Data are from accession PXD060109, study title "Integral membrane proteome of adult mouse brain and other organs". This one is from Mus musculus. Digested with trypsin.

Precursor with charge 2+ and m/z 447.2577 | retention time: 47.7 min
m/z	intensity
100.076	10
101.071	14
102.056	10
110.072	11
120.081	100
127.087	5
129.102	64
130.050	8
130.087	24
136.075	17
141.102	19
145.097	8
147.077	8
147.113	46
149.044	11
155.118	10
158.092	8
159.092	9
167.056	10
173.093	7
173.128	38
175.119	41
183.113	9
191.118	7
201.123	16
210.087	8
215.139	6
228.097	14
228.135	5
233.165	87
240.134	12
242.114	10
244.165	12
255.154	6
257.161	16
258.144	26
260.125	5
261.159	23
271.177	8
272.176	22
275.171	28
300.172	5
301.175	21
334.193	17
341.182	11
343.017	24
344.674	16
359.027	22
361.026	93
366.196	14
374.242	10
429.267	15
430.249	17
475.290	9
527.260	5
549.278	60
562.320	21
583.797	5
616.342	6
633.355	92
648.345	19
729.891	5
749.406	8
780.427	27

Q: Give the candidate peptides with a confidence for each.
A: LFASTVQK, probability 0.99

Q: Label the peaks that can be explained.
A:
mz,ion
101.071,imm(Q)
120.081,imm(F)
129.102,y1-H2O
130.087,y1-NH3
147.113,y1
233.165,a2
242.114,int. AST-H2O
257.161,y2-H2O
258.144,y2-NH3
260.125,int. AST
261.159,b2
275.171,y2
374.242,y3
475.290,y4
562.320,y5
633.355,y6
780.427,y7

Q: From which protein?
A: Ectonucleoside triphosphate diphosphohydrolase 4 (Entpd4, Q9DBT4), residues 341 to 348; it is shared, with other genes numbering 3.